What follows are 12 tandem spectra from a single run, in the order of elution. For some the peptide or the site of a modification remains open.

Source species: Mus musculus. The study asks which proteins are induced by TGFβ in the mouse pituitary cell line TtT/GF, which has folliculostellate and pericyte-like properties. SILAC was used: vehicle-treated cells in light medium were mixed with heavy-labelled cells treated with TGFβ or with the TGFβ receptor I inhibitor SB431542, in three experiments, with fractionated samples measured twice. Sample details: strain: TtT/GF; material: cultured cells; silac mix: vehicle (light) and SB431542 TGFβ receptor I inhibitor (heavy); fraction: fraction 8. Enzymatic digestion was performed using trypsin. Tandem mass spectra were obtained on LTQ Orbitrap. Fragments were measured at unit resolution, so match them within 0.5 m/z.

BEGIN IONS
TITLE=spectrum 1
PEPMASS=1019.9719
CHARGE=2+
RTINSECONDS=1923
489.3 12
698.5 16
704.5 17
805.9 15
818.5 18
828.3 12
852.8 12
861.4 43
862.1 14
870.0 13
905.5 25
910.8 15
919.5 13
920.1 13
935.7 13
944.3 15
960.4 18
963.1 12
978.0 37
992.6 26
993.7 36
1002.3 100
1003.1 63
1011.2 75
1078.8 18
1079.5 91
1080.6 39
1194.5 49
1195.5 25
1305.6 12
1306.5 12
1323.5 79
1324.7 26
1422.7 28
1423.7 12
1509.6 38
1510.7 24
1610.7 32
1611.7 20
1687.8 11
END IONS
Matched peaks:
489.3	y4
698.5	b7-H2O
704.5	y6
805.9	y15(2+)
818.5	y7
828.3	b8-NH3
870.0	y16(2+)
905.5	y8
919.5	y17(2+)
960.4	b9
963.1	y18(2+)
992.6	y9
1011.2	precursor-H2O(2+)
1079.5	y10
1080.6	y10 13C
1194.5	y11
1195.5	y11 13C
1305.6	y12-H2O
1323.5	y12
1324.7	y12 13C
1422.7	y13
1423.7	y13 13C
1509.6	y14
1510.7	y14 13C
1610.7	y15
1611.7	y15 13C
1687.8	b16
Candidate: NSVQTSVEDSSSNSQHQAK[Label:13C(6)]
Confidence: 99%
Modifications: a heavy SILAC label on K19
Calculated monoisotopic mass: 2037.9295 Da
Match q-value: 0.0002
Order not shown by the fragments: S14-Q15, Q17-K19

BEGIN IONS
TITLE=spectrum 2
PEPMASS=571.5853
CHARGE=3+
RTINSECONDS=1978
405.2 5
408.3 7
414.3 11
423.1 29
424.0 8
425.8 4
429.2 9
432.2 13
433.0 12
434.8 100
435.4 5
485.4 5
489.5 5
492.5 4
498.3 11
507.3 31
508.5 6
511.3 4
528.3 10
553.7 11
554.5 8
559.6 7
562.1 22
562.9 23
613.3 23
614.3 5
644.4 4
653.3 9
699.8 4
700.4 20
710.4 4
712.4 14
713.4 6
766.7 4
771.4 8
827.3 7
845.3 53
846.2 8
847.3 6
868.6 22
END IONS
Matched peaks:
408.3	y3
414.3	b9-H2O(2+)
423.1	b9(2+)
434.8	y7(2+)
492.5	y8(2+)
498.3	b11-H2O(2+)
507.3	b11(2+)
562.9	b12-H2O(2+)
653.3	b13(2+)
700.4	y5
710.4	b14(2+)
771.4	y6
827.3	b9-H2O
845.3	b9
846.2	b9 13C
868.6	y7
Candidate: GSHC[Carbamidomethyl]SGSGDPAEYNLR[Label:13C(6)]
Confidence: 90%
Modifications: carbamidomethylation on C4 and a heavy SILAC label on R16
Calculated monoisotopic mass: 1711.7316 Da
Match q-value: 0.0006
Order not shown by the fragments: G1-G8, E12-Y13, L15-R16

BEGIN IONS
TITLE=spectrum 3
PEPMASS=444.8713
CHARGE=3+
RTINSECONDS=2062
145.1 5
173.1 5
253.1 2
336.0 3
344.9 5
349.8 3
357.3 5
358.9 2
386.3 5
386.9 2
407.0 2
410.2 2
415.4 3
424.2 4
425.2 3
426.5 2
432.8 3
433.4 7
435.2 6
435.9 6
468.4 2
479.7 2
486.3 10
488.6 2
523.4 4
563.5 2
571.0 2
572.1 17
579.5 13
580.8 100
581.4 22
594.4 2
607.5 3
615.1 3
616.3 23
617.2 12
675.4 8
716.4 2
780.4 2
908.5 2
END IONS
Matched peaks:
145.1	a2
173.1	b2
357.3	y3
415.4	b7-H2O(2+)
424.2	b7(2+)
425.2	b4
486.3	y4
523.4	y8(2+)
572.1	y9-H2O(2+) or y9-NH3(2+)
580.8	y9(2+)
616.3	y10(2+)
780.4	y6
908.5	y7
Candidate: TADHQYMEGFK[Label:13C(6)]
Confidence: 99%
Modifications: a heavy SILAC label on K11
Calculated monoisotopic mass: 1331.5912 Da
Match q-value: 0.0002
Order not shown by the fragments: Y6-M7, G9-K11

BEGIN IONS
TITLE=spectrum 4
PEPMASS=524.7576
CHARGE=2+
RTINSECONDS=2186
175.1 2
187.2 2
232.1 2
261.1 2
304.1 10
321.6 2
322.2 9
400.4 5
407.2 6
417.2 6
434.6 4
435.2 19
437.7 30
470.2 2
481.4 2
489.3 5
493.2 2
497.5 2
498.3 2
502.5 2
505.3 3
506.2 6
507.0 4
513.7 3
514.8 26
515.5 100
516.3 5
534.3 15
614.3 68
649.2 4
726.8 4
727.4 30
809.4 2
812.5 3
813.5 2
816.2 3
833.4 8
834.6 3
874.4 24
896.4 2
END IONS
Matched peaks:
175.1	b2
304.1	b3-H2O
322.2	b3
400.4	y3
407.2	a4
417.2	b4-H2O
435.2	b4
437.7	y7(2+)
506.2	a5
515.5	precursor-H2O(2+)
534.3	b5
614.3	y5
649.2	b6
727.4	y6
809.4	b7
874.4	y7
896.4	b8
Candidate: SSFLVDC[Carbamidomethyl]SK[Label:13C(6)]
Confidence: 99%
Modifications: carbamidomethylation on C7 and a heavy SILAC label on K9
Calculated monoisotopic mass: 1047.5002 Da
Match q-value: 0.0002
Order not shown by the fragments: none

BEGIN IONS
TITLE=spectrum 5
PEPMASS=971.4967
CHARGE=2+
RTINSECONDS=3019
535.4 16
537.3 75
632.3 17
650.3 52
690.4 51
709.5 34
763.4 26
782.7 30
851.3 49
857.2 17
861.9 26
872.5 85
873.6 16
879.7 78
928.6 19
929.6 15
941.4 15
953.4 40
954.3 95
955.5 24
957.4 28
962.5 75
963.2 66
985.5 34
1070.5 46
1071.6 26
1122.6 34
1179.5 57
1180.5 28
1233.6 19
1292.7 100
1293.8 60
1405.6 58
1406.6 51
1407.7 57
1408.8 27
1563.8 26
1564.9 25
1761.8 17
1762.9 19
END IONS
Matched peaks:
535.4	b6
537.3	y4
632.3	b7-H2O
650.3	b7
709.5	y6
763.4	b8
782.7	y14(2+)
851.3	y15(2+)
872.5	y7
873.6	y7 13C
879.7	y16(2+)
957.4	b10
962.5	precursor-H2O(2+)
985.5	y8
1070.5	b11
1071.6	b11 13C
1122.6	y9
1179.5	y10
1180.5	y10 13C
1233.6	b12
1292.7	y11
1293.8	y11 13C
1405.6	b14
1406.6	b14 13C
1407.7	y12
1408.8	y12 13C
1563.8	y14
1564.9	y14 13C
1761.8	b17
1762.9	b17 13C
Candidate: ALGHGVDLGHIYGDNLER[Label:13C(6)]
Confidence: 99%
Modifications: a heavy SILAC label on R18
Calculated monoisotopic mass: 1940.9800 Da
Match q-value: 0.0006
Order not shown by the fragments: A1-L2, G5-V6, G13-D14, N15-E17

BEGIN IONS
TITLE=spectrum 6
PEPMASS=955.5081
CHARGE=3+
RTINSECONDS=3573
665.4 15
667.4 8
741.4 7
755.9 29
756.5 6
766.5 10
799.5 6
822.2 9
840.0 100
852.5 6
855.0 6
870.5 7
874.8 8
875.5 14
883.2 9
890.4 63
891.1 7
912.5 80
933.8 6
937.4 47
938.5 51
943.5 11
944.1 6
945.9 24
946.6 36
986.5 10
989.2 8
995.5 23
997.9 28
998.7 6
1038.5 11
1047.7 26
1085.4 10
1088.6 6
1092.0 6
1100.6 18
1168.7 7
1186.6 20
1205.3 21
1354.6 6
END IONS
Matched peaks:
665.4	y6
755.9	y15(2+)
840.0	y17(2+)
852.5	b9-H2O
870.5	b9
875.5	y8
890.4	y18(2+)
946.6	y9
986.5	b21-H2O(2+)
989.2	y20-H2O(2+)
995.5	b21(2+)
997.9	y20(2+)
1047.7	y21(2+)
1085.4	b11
1088.6	y11
1100.6	b23(2+)
1186.6	b12
1205.3	y24(2+)
1354.6	b14
Candidate: LSAAISEVVSQTPAPSTHAAAPLPGTEQK[Label:13C(6)]
Confidence: 90%
Modifications: a heavy SILAC label on K29
Calculated monoisotopic mass: 2863.5023 Da
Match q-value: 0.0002
Order not shown by the fragments: L1-I5, S6-V8, S10-Q11, P13-A14, P15-H18, P22-L23, P24-K29

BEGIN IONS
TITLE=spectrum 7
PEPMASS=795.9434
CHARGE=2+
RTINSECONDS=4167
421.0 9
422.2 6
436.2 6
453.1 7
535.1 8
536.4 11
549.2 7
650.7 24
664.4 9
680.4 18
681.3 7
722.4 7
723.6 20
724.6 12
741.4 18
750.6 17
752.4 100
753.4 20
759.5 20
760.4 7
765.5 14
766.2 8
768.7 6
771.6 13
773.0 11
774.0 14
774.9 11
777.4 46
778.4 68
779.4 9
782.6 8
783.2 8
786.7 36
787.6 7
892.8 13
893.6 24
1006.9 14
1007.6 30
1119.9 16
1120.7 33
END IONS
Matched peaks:
664.4	y7-NH3
680.4	b7-H2O
752.4	y15(2+)
777.4	b8-H2O
778.4	b8-NH3 or y8-H2O
786.7	precursor-H2O(2+)
893.6	y9
1007.6	y10
1120.7	y11
Candidate: SLGNVINPDTIISGGK[Label:13C(6)]
Confidence: 60%

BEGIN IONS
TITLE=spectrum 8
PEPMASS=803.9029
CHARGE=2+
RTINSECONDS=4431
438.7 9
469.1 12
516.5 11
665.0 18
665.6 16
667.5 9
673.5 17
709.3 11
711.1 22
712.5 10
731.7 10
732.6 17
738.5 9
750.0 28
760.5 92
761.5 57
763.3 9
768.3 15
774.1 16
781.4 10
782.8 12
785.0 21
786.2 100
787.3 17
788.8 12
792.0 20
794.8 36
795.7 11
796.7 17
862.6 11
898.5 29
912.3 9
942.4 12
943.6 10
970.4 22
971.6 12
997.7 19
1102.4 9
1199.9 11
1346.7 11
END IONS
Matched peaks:
709.3	b6
794.8	precursor-H2O(2+)
898.5	y8
997.7	y9
1346.7	y12
Candidate: FLFDSVSSQNMGLR[Label:13C(6)]
Confidence: 55%

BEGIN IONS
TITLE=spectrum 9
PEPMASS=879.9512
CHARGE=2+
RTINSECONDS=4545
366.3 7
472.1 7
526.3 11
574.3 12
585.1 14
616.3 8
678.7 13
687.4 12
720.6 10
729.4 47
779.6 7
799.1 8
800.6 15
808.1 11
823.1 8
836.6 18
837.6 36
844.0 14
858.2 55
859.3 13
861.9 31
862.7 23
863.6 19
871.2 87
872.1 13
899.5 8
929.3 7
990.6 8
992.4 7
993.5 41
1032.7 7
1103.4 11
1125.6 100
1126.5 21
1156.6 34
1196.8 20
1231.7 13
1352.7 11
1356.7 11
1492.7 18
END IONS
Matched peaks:
366.3	y4
574.3	y6
616.3	b5-H2O
687.4	y7
720.6	y14-H2O(2+)
729.4	y14(2+)
800.6	y8
871.2	precursor-H2O(2+)
899.5	y9
1125.6	y11
1126.5	y11 13C
1196.8	y12
1356.7	y13
1492.7	b13
Candidate: WDTC[Carbamidomethyl]APEVILHAVGGK[Label:13C(6)]
Confidence: 99%
Modifications: carbamidomethylation on C4 and a heavy SILAC label on K16
Calculated monoisotopic mass: 1757.8866 Da
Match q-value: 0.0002
Order not shown by the fragments: W1-D2, P6-E7, H11-A12, G14-K16

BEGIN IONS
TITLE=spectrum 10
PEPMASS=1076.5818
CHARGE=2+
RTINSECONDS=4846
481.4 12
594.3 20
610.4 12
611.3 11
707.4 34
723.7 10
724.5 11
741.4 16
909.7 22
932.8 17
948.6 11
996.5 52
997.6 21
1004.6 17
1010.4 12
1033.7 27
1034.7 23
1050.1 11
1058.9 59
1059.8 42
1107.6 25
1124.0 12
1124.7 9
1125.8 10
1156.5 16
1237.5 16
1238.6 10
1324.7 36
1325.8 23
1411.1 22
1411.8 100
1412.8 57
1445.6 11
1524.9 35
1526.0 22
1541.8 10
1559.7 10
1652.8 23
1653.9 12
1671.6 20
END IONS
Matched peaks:
481.4	y4
594.3	y5
610.4	b7-H2O or y11-H2O(2+)
707.4	y6
724.5	b8-NH3
741.4	b8
909.7	y8
996.5	y9
997.6	y9 13C
1004.6	y19(2+)
1010.4	b11-H2O
1107.6	y10-NH3
1124.7	y10
1156.5	b12
1237.5	y11
1238.6	y11 13C
1324.7	y12
1325.8	y12 13C
1411.8	y13
1412.8	y13 13C
1445.6	b15
1524.9	y14
1526.0	y14 13C
1541.8	b16-NH3
1652.8	y16
1653.9	y16 13C
1671.6	b17
Candidate: SGLNQGAISSLQSSDILNLTK[Label:13C(6)]
Confidence: 99%
Modifications: a heavy SILAC label on K21
Calculated monoisotopic mass: 2151.1479 Da
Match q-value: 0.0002
Order not shown by the fragments: S1-G2, L3-Q5, G6-A7, S14-D15, N18-K21

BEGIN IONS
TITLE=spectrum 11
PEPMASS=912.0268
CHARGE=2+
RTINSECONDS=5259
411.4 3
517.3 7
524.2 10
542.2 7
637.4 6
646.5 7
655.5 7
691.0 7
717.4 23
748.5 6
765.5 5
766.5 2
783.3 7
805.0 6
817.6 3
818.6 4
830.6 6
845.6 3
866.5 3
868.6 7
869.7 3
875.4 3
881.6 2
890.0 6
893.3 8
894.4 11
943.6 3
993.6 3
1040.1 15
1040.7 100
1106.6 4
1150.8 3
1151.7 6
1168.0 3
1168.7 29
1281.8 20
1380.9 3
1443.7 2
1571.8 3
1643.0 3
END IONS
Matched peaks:
517.3	y4
524.2	b5-H2O
637.4	b6-H2O
646.5	y5
655.5	b6
691.0	y12(2+)
717.4	y6
748.5	y13(2+)
765.5	b7-H2O
805.0	y14(2+)
830.6	y7
943.6	y8
993.6	b9
1040.7	y9
1106.6	b10
1150.8	y10-H2O
1151.7	y10-NH3
1168.7	y10
1281.8	y11
1380.9	y12
1571.8	b14
1643.0	b15
Candidate: TLIDVLQPLIAEHQAR[Label:13C(6)]
Confidence: 99%
Modifications: a heavy SILAC label on R16
Calculated monoisotopic mass: 1822.0408 Da
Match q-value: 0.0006
Order not shown by the fragments: T1-L2, H13-Q14

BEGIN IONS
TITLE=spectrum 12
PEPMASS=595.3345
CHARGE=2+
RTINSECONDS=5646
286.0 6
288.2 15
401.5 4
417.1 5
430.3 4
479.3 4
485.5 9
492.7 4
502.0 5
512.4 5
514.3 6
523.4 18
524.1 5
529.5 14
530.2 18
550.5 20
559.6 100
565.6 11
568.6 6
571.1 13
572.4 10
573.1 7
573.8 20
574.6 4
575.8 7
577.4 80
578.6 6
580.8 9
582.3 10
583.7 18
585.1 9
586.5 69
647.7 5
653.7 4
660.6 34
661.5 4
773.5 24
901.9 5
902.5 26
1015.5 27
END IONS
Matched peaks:
288.2	b2
401.5	y4
417.1	b3
485.5	y5-NH3
586.5	precursor-H2O(2+)
773.5	y8
902.5	y9
Candidate: TWESALTGGK[Label:13C(6)]K[Label:13C(6)]
Confidence: 45%